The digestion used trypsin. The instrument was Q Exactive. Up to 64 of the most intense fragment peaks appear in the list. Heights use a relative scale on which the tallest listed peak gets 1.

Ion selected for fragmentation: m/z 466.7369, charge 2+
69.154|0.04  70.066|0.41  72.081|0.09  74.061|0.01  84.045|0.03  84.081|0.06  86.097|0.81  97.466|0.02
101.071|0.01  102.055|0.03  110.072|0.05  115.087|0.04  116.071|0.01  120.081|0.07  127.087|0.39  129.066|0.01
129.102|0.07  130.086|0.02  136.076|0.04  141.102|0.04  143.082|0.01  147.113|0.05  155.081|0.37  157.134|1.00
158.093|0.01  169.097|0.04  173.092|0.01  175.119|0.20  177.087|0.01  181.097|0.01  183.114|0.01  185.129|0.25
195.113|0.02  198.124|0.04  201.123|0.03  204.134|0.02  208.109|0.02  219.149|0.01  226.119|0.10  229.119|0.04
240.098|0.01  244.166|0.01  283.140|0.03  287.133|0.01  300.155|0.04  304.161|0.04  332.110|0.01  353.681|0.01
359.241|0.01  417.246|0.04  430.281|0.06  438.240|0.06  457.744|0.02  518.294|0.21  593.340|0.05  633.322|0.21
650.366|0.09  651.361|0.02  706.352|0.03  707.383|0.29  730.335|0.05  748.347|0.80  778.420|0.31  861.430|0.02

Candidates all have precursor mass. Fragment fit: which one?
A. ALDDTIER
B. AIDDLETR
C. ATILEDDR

A (ALDDTIER).

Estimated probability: 99%
Fragment ions: 74.061 imm T; 84.045 imm E-18; 86.097 imm L/I; 102.055 imm E; 157.134 a2; 158.093 y1-17; 175.119 y1; 185.129 b2; 201.123 LD-28 internal; 229.119 LD internal; 287.133 y2-17; 300.155 b3; 304.161 y2; 332.110 DDT internal; 417.246 y3; 518.294 y4; 633.322 y5; 730.335 y6-18; 748.347 y6; 861.430 y7